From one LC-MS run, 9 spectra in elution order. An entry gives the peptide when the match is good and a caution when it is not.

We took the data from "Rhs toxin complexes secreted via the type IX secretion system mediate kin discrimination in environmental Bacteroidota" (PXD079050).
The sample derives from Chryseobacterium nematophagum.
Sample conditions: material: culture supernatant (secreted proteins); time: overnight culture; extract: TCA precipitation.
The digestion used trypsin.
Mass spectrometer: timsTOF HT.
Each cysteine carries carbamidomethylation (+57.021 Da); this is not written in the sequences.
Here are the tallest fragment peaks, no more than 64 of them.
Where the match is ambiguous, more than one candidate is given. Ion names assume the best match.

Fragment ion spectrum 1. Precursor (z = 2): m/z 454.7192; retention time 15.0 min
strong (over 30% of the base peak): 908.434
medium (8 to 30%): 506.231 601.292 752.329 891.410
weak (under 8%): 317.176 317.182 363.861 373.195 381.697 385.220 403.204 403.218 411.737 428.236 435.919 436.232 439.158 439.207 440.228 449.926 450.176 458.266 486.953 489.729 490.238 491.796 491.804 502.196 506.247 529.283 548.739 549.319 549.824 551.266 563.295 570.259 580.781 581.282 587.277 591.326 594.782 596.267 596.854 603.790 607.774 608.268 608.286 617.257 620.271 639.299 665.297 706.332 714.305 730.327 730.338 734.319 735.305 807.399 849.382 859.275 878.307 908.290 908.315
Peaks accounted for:
ion	m/z
y3+	403.204
y5+	665.297
y6+	752.329
b4+	506.231
b5+	620.271
b6+	734.319
y6-NH3+	735.305
b3-H2O+	373.195
precursor+	908.434
Peptide candidates:
* RSFDNNR: 90%
Observed mass: 907.424 Da

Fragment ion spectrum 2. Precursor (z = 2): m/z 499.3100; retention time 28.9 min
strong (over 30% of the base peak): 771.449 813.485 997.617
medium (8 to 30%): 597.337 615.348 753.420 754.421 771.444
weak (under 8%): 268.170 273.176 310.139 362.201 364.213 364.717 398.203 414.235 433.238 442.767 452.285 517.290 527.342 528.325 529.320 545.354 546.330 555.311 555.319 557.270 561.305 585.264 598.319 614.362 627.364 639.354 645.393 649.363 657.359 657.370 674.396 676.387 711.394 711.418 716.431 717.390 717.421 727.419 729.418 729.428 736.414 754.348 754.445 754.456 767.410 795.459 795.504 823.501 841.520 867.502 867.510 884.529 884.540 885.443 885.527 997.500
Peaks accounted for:
ion	m/z
y3+	362.201
y4+	433.238
y5+	546.330
y6+	645.393
y7+	716.431
y8+	813.485
y9+	884.529
y9++	442.767
b5+	452.285
y8-H2O+	795.459
y9-NH3+	867.502
Peptide candidates:
* IAPAVLASQK: 90%
Observed mass: 996.605 Da

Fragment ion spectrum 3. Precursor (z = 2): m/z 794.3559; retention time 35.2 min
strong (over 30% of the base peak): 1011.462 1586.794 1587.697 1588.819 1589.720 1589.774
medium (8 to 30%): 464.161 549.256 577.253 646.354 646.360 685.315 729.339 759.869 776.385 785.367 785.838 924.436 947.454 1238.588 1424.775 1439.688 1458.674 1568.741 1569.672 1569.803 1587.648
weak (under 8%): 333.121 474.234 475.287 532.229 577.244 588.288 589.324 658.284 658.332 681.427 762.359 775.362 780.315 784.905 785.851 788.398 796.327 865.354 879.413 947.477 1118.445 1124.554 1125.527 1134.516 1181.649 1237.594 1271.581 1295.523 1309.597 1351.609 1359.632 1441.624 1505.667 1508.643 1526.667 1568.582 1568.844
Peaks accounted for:
ion	m/z
y4+	475.287
y5+	589.324
y6+	646.354
y8+	924.436
y9+	1011.462
y10+	1124.554
y11+	1238.588
y12++	685.315
b4+	464.161
b5+	577.244
y7-H2O+	775.362
y12-H2O+	1351.609
b12-H2O+	1295.523
a5+	549.256
precursor-CH4SO++	762.359
precursor-NH3++	785.838
precursor+	1587.697
internal SMN	333.121
Peptide candidates:
* MSMNISMM(+15.99)GNTVQK: 55%
* MSMNISM(+15.99)MGNTVQK: 45%
Observed mass: 1586.697 Da

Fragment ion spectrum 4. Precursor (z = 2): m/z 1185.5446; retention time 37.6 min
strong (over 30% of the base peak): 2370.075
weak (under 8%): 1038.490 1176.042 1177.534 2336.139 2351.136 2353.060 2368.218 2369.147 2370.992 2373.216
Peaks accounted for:
ion	m/z
y18++	1038.490
precursor+	2370.075
Peptide candidates:
* YMAFANNNIYVTNDKYDGEK: 60%
Observed mass: 2369.075 Da

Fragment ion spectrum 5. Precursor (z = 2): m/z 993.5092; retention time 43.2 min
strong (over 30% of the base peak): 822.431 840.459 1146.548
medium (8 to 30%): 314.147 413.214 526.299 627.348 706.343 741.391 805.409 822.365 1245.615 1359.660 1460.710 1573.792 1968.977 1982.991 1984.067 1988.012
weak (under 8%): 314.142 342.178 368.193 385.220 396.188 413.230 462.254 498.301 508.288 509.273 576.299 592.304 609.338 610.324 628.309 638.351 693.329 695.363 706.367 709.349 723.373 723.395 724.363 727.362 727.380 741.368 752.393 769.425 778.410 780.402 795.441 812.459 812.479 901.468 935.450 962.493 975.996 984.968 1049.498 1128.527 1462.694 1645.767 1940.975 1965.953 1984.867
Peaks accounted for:
ion	m/z
y4+	462.254
y5+	576.299
y7+	822.365
y8+	935.450
y9+	1049.498
y10+	1146.548
y11+	1245.615
y12+	1359.660
y13+	1460.710
y14+	1573.792
b3+	314.147
b4+	413.214
b5+	526.299
b6+	627.348
b7+	741.391
b8+	840.459
y10-H2O+	1128.527
b4-NH3+	396.188
b5-H2O+	508.288
b5-NH3+	509.273
b6-H2O+	609.338
b6-NH3+	610.324
b7-H2O+	723.373
b7-NH3+	724.363
a4+	385.220
a5+	498.301
a8+	812.459
internal NQV	342.178
Peptide candidates:
* ANQVITNVPNIDMNSDLK: 99%
Observed mass: 1985.004 Da

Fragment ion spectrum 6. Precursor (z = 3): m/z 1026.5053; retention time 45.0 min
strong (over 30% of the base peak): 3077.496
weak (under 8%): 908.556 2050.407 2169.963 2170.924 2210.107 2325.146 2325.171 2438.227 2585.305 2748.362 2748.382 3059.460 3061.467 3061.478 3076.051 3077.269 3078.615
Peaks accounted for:
ion	m/z
y8+	908.556
y19+	2210.107
y20+	2325.146
y21+	2438.227
y22+	2585.305
y23+	2748.362
b18+	2169.963
precursor+	3077.496
Peptide candidates:
* NSQYFIDLEDQHGAHNYHPLPVVLDR: 60%
Observed mass: 3076.494 Da

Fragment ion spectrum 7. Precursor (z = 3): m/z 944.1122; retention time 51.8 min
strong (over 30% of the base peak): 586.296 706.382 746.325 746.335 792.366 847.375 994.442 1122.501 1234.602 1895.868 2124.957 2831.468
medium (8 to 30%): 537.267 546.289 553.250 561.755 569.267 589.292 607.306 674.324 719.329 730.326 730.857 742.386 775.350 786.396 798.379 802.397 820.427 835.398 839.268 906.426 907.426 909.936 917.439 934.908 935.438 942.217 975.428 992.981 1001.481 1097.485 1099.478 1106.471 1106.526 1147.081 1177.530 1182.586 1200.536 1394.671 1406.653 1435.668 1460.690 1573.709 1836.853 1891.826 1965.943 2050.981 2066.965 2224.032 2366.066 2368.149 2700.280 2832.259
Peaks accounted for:
ion	m/z
y6+	586.296
y7+	746.325
y8+	847.375
y9+	994.442
y10+	1122.501
y10++	561.755
y15++	792.366
y18+	1895.868
y20+	2124.957
y21+	2224.032
b6+	607.306
b7+	706.382
b8+	820.427
b9+	935.438
b13+	1394.671
b18+	1836.853
y6-NH3+	569.267
y10-NH3++	553.250
y22-NH3++	1177.530
b6-H2O+	589.292
b8-H2O+	802.397
b9-H2O+	917.439
b19-H2O+	1965.943
b20-H2O+	2066.965
Peptide candidates:
* STIGTFVNDPTNFGSGLQFTCPGNGNK: 45%
* STIGTFVNDPTNFGSGIQFTCPGNGNK: 45%
Observed mass: 2829.315 Da

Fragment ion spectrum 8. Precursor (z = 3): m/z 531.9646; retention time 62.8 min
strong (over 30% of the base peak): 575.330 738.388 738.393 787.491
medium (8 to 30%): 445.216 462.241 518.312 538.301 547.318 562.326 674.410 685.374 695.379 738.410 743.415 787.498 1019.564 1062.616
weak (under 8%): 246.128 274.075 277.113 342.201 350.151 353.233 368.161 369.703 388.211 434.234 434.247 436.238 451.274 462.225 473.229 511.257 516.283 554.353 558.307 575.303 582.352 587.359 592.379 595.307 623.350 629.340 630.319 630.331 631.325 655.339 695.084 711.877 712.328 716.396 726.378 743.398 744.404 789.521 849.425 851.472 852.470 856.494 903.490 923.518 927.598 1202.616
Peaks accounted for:
ion	m/z
y4+	518.312
y6+	738.393
y6++	369.703
y7+	851.472
b4+	462.241
b5+	575.330
b7+	743.415
b8+	856.494
b9+	1019.564
y3-H2O+	353.233
y5-NH3+	558.307
b4-NH3+	445.216
b6-NH3+	655.339
b7-NH3+	726.378
internal YGF	368.161
y7+ isotope	852.470
Peptide candidates:
* FSNIIPALYGFVPR: 90%
Observed mass: 1592.872 Da

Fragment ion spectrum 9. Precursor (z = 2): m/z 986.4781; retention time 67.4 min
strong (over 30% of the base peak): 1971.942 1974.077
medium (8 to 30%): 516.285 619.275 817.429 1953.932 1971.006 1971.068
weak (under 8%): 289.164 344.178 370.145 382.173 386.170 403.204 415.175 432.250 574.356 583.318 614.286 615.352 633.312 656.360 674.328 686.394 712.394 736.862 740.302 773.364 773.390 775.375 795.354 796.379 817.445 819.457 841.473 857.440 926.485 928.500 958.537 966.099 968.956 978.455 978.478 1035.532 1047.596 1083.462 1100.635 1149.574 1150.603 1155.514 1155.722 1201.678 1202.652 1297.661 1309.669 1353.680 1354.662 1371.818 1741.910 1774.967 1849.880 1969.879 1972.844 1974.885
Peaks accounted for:
ion	m/z
y3+	289.164
y4+	403.204
y5+	516.285
y6+	615.352
y7+	686.394
y8+	817.429
y10+	1035.532
y11+	1149.574
y13+	1353.680
b4+	415.175
b6+	619.275
b11+	1155.514
Peptide candidates:
* IGEDGFGFNFAMAVLNGGR: 99%
Observed mass: 1970.942 Da